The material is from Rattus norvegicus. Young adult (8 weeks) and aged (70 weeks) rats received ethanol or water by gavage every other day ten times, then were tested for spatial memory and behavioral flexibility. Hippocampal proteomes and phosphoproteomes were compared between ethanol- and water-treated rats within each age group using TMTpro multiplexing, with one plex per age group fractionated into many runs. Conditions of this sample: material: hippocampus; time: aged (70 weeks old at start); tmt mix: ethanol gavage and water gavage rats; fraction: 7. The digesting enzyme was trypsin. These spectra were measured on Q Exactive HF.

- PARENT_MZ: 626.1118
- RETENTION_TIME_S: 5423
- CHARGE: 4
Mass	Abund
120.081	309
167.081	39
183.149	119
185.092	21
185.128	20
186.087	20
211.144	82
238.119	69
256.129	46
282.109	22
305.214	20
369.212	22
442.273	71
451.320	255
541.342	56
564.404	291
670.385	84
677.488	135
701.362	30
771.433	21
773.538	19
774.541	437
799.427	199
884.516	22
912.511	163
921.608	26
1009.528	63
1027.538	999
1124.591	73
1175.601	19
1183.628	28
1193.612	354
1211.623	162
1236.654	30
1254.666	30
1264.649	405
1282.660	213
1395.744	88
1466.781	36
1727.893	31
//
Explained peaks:
451.32 → y1 +K[+304.2071]
564.40 → y2 +L
677.49 → y3 +L
774.54 → y4 +P
921.61 → y5 +F
442.27 → b1 +[+304.2071]-H
541.34 → b2 +V
670.39 → b3 +E
799.43 → b4 +E
912.51 → b5 +L
1027.54 → b6 +D
1124.59 → b7 +P
1211.62 → b8 +S
1282.66 → b9 +A
1395.74 → b10 +L
1466.78 → b11 +A
1727.89 → b13 +NF
1009.53 → b6-H2O
1193.61 → b8-H2O
1264.65 → b9-H2O
771.43 → a4
884.52 → a5
1183.63 → a8
1254.67 → a9
167.08 → int PS-H2O
183.15 → int PL-CO
185.09 → int PS
185.13 → int AL
186.09 → int AN
211.14 → int PL
238.12 → int PSA-H2O
256.13 → int PSA
369.21 → int PSAL
120.08 → imm F
305.21 → intact tag
Top candidate: [+304.2071]-HVEELDPSALANFPLLK[+304.2071]
Confidence: almost certain
Modified residues: a TMTpro tag on the N-terminus and a TMTpro tag on K17 | Chemical formula: C103[13C]14H187N23[15N]4O32 | Theoretical neutral mass: 2500.4187 Da | Share of listed intensity explained: 98% | From protein: Glutathione S-transferase alpha-3 (Gsta3, P04904) | Taxon: Rattus norvegicus | Precursor neutral mass: 2500.418 Da | Residues the ladder does not order: none